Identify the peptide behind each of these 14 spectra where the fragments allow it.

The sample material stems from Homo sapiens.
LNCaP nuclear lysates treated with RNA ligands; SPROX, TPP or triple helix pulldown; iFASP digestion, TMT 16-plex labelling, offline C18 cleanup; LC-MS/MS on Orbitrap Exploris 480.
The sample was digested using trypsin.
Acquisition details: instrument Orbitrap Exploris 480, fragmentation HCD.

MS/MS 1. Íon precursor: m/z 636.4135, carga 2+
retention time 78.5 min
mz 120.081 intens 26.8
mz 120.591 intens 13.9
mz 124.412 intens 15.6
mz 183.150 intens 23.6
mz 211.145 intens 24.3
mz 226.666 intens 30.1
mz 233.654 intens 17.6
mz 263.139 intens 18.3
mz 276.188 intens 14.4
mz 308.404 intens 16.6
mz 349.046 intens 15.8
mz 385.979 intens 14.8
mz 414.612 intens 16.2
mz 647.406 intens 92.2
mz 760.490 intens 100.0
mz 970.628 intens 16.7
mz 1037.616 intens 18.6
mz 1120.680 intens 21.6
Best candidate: [TMTpro]-TLAGLPLLVA [0.70]
Precursor neutral mass: 1270.812 Da
Annotation: 183.150 (LP-CO internal), 211.145 (LP internal), 647.406 (b4), 760.490 (b5), 970.628 (b7)

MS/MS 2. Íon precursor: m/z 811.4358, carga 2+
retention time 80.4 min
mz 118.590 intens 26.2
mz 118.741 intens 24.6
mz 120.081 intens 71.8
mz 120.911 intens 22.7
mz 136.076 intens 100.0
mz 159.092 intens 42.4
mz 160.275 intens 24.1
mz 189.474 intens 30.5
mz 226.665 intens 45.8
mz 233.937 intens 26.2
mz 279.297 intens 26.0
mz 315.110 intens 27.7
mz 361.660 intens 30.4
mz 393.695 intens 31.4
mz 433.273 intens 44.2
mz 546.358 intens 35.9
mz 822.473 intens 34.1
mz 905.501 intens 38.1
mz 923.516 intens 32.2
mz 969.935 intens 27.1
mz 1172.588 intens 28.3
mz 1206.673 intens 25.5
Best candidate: [TMTpro]-QIFETIYYGAL [0.65]
Precursor neutral mass: 1620.857 Da
Annotation: 120.081 (imm F), 136.076 (imm Y), 433.273 (b1), 546.358 (b2), 822.473 (b4), 905.501 (b5-H2O), 923.516 (b5)

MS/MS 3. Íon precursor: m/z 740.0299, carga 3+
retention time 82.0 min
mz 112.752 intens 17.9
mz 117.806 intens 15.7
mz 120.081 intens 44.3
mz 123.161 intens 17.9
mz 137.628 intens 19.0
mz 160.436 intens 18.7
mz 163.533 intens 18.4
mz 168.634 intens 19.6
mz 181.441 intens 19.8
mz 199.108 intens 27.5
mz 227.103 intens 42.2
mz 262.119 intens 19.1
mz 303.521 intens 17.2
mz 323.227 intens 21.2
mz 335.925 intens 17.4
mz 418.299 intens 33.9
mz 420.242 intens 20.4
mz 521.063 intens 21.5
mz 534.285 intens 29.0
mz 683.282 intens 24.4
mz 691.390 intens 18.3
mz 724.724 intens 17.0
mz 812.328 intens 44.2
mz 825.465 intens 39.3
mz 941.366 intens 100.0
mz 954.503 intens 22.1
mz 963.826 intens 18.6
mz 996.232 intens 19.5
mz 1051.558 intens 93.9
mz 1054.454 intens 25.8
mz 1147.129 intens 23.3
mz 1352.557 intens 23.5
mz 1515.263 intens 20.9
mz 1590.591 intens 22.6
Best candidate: [TMTpro]-DNC[Methylthio]EELIPEYLNFIR [0.99]
Modified residues: a TMTpro tag on the N-terminus and methylthio (MMTS) blocking on C3
Bond coverage: 9 of 14
Precursor neutral mass: 2217.068 Da
Annotation: 120.081 (imm F), 199.108 (PE-CO internal), 227.103 (PE internal), 262.119 (NF internal), 420.242 (b1), 534.285 (b2), 683.282 (b3), 812.328 (b4), 825.465 (y6), 941.366 (b5), 954.503 (y7), 1051.558 (y8), 1054.454 (b6)

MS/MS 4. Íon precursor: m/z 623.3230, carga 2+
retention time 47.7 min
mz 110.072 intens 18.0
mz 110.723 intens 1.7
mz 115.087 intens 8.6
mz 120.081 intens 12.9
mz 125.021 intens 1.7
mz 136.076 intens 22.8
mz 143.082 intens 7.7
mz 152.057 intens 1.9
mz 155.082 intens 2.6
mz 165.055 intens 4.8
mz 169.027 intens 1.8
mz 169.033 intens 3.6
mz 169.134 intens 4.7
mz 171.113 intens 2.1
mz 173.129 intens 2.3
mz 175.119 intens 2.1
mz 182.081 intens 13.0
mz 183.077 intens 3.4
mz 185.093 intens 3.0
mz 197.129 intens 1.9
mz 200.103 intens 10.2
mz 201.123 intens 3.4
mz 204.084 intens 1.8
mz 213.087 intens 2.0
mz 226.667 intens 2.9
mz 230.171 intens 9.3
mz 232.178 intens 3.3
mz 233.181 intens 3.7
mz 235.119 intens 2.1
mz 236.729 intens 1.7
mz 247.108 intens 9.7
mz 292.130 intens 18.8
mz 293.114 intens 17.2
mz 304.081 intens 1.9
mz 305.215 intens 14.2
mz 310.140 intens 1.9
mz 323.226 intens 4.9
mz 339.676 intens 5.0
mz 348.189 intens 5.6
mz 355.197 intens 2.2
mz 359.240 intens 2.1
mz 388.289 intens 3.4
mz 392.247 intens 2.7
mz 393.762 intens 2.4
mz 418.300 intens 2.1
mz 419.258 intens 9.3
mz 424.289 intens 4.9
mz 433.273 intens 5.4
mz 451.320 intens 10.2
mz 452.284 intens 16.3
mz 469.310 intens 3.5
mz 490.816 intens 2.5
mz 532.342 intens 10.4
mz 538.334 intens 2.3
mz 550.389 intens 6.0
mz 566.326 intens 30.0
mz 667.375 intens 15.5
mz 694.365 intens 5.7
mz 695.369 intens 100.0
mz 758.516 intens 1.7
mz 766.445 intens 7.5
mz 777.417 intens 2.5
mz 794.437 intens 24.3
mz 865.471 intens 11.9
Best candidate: [TMTpro]-FNEVAAQY [0.99]
Modified residues: a TMTpro tag on the N-terminus
Bond coverage: 7 of 7
Precursor neutral mass: 1244.631 Da
Annotation: 115.087 (AA-CO internal), 120.081 (imm F), 136.076 (imm Y), 143.082 (AA internal), 171.113 (VA internal), 182.081 (y1), 200.103 (AQ internal), 292.130 (y2-H2O), 293.114 (y2-NH3), 305.215 (intact tag), 310.140 (y2), 424.289 (a1), 452.284 (b1), 538.334 (a2), 566.326 (b2), 667.375 (a3), 695.369 (b3), 766.445 (a4), 777.417 (b4-NH3), 794.437 (b4), 865.471 (b5)

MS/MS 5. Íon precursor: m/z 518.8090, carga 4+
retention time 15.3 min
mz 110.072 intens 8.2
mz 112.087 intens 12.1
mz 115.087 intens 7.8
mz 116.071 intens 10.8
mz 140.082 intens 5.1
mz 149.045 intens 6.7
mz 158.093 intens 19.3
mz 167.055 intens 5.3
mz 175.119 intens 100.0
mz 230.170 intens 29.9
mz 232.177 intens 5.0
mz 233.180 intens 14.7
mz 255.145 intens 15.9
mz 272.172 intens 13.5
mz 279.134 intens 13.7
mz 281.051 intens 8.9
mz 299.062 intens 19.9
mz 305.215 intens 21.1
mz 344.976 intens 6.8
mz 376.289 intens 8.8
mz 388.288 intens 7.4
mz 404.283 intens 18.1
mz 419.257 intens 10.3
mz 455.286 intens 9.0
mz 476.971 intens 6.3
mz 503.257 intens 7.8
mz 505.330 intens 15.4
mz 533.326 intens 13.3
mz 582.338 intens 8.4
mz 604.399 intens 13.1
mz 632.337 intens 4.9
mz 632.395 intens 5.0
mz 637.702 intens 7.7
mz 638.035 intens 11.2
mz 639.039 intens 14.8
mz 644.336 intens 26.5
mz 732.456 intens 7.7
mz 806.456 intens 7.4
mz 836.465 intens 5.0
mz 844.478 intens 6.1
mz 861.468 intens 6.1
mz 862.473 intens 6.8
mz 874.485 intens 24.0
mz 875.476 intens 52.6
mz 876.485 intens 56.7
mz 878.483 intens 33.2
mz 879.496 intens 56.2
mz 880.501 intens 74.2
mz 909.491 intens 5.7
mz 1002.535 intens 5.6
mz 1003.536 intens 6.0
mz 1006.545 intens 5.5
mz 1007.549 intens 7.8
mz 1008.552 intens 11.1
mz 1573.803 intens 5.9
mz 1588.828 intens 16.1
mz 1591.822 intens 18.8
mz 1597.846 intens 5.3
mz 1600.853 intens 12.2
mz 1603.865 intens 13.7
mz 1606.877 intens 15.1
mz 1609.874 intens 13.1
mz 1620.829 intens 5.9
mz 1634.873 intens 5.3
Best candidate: [TMTpro]-GK[TMTpro]DSK[TMTpro]PSSTPR [0.65]
Precursor neutral mass: 2071.207 Da
Annotation: 112.087 (imm R-NH3), 158.093 (y1-NH3), 175.119 (y1), 255.145 (y2-NH3), 272.172 (y2), 305.215 (intact tag), 455.286 (b3++), 476.971 (b5+++), 582.338 (y8++), 644.336 (y6)

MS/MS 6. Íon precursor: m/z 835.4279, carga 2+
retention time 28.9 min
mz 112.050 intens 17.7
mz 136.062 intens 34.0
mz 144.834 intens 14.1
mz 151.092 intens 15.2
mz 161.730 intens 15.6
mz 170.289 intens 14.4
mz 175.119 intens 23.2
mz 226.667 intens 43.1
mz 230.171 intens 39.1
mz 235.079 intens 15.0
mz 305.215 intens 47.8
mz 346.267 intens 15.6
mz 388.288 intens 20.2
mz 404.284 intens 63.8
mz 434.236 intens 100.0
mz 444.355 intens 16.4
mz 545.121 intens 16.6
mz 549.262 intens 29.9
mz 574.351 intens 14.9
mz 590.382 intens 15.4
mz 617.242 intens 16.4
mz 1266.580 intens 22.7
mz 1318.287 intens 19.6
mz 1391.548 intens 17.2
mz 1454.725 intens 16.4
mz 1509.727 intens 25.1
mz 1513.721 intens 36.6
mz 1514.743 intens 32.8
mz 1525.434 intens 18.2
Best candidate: [TMTpro]-VVSVETSDDGTTR [0.90]
Modified residues: a TMTpro tag on the N-terminus
Bond coverage: 5 of 12
Precursor neutral mass: 1668.841 Da
Annotation: 175.119 (y1), 305.215 (intact tag), 404.284 (b1), 434.236 (y4), 549.262 (y5), 590.382 (b3), 1266.580 (y12)

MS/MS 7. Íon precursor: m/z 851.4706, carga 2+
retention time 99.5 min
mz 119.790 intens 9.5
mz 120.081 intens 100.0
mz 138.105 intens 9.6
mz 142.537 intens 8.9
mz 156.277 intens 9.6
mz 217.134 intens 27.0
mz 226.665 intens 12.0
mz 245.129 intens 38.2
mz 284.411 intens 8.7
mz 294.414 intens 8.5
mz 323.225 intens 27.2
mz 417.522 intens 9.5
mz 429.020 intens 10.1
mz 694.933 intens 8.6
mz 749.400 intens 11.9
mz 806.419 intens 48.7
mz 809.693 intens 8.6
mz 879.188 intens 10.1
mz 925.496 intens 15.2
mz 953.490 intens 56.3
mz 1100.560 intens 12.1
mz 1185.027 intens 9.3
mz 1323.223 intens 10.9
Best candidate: [TMTpro]-TLDDGFFPFIIL [0.75]
Precursor neutral mass: 1700.927 Da
Annotation: 120.081 (imm F), 217.134 (FP-CO internal), 245.129 (FP internal), 749.400 (b4), 806.419 (b5), 925.496 (a6), 953.490 (b6), 1100.560 (b7)

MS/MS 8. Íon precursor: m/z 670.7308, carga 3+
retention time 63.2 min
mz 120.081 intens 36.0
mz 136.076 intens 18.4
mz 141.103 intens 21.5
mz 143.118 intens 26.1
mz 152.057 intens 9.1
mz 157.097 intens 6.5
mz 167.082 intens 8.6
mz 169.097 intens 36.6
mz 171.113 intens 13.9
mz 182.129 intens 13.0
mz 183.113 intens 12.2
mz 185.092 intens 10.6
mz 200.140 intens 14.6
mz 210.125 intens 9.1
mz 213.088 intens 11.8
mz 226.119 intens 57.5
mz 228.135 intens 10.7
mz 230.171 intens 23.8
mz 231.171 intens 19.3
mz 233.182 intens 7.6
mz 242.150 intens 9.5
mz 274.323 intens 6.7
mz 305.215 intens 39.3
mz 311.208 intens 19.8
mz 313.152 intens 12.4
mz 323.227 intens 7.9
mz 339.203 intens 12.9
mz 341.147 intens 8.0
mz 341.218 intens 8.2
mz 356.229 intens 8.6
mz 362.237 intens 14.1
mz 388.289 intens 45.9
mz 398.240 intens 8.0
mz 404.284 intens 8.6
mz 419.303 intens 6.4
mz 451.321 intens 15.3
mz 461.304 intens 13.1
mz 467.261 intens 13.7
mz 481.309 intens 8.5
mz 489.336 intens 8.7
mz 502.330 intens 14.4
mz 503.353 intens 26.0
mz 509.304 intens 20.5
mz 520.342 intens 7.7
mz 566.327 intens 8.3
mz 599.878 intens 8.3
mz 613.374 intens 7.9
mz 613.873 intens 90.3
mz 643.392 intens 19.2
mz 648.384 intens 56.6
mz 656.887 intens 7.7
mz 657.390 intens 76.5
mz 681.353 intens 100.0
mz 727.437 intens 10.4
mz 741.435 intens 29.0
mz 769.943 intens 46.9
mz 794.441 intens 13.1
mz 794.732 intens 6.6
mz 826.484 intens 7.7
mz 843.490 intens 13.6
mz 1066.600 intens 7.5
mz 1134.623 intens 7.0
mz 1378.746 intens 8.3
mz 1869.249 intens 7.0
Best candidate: [TMTpro]-GFGDLK[TMTpro]SPAGLQVL [0.99]
Modified residues: a TMTpro tag on the N-terminus and a TMTpro tag on K6
Bond coverage: 11 of 13
Precursor neutral mass: 2009.171 Da
Annotation: 120.081 (imm F), 141.103 (PA-CO internal), 143.118 (GL-CO internal), 157.097 (SP-CO internal), 167.082 (SP-H2O internal), 169.097 (PA internal), 171.113 (GL internal), 185.092 (SP internal), 200.140 (QV-CO internal), 226.119 (PAG internal), 228.135 (QV internal), 231.171 (y2), 242.150 (LQ internal), 305.215 (intact tag), 313.152 (SPAG internal), 339.203 (PAGL internal), 341.218 (y3-H2O), 362.237 (b1), 398.240 (GLQV internal), 467.261 (PAGLQ internal), 481.309 (a2), 502.330 (K[TMTpro]S-H2O internal), 509.304 (b2), 520.342 (K[TMTpro]S internal), 566.327 (b3), 599.878 (y9-H2O++), 613.873 (b6++), 648.384 (b7-H2O++), 657.390 (b7++), 681.353 (b4), 741.435 (b9++), 769.943 (b10++), 794.441 (b5), 826.484 (b11++)

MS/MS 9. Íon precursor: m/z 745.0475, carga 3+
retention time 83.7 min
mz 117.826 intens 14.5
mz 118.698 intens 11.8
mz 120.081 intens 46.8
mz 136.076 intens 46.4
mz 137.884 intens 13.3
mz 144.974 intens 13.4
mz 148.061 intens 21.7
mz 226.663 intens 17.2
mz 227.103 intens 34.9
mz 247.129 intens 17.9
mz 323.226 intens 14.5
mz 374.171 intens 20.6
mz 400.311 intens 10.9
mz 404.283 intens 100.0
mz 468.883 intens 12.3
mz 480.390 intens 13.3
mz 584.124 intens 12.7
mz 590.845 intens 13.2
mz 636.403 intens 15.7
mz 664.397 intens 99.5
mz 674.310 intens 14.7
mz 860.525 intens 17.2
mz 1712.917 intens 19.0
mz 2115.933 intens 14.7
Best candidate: [TMTpro]-VPYPVFESNPEFLYVE [0.90]
Modified residues: a TMTpro tag on the N-terminus
Bond coverage: 5 of 15
Precursor neutral mass: 2232.121 Da
Annotation: 120.081 (imm F), 136.076 (imm Y), 148.061 (y1), 227.103 (PE internal), 247.129 (y2), 374.171 (PEF internal), 404.283 (b1), 636.403 (a3), 664.397 (b3), 860.525 (b5)

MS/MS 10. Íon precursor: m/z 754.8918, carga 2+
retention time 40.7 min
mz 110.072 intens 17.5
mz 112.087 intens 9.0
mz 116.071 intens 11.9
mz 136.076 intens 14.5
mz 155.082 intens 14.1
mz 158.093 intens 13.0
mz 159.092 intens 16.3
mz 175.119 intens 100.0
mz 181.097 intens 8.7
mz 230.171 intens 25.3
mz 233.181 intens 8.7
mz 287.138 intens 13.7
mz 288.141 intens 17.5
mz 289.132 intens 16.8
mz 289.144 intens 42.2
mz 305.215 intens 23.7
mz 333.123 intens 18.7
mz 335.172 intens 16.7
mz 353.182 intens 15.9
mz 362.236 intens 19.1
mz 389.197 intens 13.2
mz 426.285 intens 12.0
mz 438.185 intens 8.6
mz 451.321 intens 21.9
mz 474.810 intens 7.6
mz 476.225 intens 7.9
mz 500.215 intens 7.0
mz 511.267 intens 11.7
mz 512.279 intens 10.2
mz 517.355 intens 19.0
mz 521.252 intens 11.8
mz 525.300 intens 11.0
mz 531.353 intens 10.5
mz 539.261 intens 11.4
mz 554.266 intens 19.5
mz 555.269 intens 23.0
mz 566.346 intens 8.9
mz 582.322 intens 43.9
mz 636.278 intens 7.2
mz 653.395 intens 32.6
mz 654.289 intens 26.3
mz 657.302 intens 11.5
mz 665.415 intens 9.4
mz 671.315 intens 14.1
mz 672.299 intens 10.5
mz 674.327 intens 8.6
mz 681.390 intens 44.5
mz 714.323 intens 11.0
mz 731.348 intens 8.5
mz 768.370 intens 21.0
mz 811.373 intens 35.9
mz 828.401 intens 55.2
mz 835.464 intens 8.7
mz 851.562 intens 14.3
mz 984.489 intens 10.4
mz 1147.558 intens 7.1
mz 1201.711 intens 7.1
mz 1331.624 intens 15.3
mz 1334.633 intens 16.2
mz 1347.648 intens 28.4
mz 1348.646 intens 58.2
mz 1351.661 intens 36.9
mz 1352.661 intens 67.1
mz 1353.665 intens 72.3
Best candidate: [TMTpro]-GYGVPGPTWDR [0.99]
Modified residues: a TMTpro tag on the N-terminus
Bond coverage: 8 of 10
Precursor neutral mass: 1507.769 Da
Annotation: 112.087 (imm R-NH3), 136.076 (imm Y), 158.093 (y1-NH3), 159.092 (imm W), 175.119 (y1), 305.215 (intact tag), 353.182 (PGPT internal), 362.236 (b1), 476.225 (y3), 500.215 (PTWD internal), 525.300 (b2), 539.261 (PGPTW internal), 582.322 (b3), 653.395 (a4), 654.289 (PGPTWD internal), 657.302 (y5-NH3), 674.327 (y5), 681.390 (b4), 714.323 (y6-NH3), 731.348 (y6), 811.373 (y7-NH3), 828.401 (y7), 835.464 (b6), 984.489 (y9), 1147.558 (y10)

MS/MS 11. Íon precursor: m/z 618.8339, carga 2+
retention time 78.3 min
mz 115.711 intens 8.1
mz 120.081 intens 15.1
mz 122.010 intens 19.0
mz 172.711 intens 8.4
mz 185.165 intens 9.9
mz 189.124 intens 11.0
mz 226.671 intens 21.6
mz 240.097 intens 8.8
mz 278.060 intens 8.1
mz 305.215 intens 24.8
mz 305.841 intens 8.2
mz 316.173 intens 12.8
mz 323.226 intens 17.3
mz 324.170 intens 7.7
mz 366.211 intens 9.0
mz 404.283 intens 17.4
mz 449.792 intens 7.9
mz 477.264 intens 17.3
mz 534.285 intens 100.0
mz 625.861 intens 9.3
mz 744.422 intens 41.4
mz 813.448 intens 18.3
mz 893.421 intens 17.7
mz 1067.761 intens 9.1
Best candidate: [TMTpro]-GDGPIC[Methylthio]LVL [0.95]
Modified residues: a TMTpro tag on the N-terminus and methylthio (MMTS) blocking on C6
Bond coverage: 4 of 8
Precursor neutral mass: 1235.653 Da
Annotation: 305.215 (intact tag), 477.264 (b2), 534.285 (b3), 744.422 (b5), 893.421 (b6)

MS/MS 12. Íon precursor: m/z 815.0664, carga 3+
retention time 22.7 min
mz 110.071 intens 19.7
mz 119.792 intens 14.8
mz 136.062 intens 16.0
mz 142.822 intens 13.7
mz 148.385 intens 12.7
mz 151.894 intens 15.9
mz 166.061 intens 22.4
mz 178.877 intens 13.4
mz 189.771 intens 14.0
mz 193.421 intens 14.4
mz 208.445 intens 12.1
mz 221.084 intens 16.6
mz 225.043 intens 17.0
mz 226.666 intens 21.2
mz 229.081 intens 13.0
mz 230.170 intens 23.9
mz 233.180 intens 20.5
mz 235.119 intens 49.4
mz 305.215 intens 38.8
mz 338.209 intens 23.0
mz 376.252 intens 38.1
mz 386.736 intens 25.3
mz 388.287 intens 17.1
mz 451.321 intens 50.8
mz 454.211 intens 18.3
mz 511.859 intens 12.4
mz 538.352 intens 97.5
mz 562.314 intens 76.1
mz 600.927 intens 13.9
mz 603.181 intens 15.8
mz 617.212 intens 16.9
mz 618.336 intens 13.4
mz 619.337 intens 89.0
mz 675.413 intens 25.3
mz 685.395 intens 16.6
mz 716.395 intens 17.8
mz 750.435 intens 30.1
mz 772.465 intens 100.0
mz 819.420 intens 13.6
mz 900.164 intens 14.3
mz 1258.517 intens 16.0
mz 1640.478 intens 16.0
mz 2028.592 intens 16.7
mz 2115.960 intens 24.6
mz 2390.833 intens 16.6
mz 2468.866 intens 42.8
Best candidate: [TMTpro]-AADGPPAADGEDGQDPHSK[TMTpro] [0.90]
Modified residues: a TMTpro tag on the N-terminus and a TMTpro tag on K19
Bond coverage: 8 of 18
Precursor neutral mass: 2442.177 Da
Annotation: 110.071 (imm H), 235.119 (PH internal), 305.215 (intact tag), 338.209 (y3++), 376.252 (b1), 386.736 (y4++), 451.321 (y1), 538.352 (y2), 562.314 (b3), 619.337 (b4), 675.413 (y3), 716.395 (b5), 772.465 (y4)

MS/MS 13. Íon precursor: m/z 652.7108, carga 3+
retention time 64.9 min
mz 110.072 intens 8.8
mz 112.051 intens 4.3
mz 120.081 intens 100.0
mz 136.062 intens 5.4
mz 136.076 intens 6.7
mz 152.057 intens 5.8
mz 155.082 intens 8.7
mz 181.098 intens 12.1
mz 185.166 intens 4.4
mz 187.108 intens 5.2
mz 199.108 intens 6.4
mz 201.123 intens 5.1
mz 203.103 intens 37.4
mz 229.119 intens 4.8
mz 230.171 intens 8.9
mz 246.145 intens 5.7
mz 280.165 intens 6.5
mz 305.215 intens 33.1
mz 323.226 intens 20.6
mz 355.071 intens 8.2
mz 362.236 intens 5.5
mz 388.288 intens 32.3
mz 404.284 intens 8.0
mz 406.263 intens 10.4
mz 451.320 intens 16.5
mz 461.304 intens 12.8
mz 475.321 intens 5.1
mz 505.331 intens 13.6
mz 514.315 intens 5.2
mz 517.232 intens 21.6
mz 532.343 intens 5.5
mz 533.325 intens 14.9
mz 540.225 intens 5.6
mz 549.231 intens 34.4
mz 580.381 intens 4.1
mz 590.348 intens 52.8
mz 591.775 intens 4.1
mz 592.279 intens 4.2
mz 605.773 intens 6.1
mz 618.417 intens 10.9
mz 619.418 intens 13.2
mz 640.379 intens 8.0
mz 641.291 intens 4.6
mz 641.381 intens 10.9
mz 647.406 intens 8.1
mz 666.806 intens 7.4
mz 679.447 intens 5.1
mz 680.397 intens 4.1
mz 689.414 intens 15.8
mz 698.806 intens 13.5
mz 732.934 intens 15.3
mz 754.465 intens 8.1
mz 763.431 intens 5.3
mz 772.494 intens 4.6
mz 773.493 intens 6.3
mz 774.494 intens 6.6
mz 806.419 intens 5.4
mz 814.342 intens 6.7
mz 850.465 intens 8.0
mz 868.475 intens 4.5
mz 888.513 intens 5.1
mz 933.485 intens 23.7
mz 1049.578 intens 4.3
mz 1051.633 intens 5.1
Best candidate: [TMTpro]-GLDVEDVK[TMTpro]FVIN [0.99]
Modified residues: a TMTpro tag on the N-terminus and a TMTpro tag on K8
Bond coverage: 7 of 11
Precursor neutral mass: 1955.111 Da
Annotation: 120.081 (imm F), 229.119 (y2-NH3), 246.145 (y2), 305.215 (intact tag), 362.236 (b1), 475.321 (b2), 590.348 (b3), 647.406 (DVK[TMTpro] internal), 679.447 (VK[TMTpro]F internal), 689.414 (b4), 732.934 (b8++), 933.485 (b6)

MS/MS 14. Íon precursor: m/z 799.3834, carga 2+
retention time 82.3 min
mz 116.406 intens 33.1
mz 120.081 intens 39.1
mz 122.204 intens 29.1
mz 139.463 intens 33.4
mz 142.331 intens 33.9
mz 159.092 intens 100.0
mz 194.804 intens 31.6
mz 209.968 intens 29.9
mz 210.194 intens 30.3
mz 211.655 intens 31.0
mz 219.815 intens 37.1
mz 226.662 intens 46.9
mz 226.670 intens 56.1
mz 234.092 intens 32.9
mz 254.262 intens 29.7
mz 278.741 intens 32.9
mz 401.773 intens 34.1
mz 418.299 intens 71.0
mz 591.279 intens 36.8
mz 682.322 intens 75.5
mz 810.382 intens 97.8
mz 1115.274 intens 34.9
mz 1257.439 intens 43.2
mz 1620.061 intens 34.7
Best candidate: [TMTpro]-IC[Methylthio]DQWDNLGAL [0.40]
Precursor neutral mass: 1596.752 Da
Annotation: 159.092 (imm W), 418.299 (b1), 682.322 (b3), 810.382 (b4)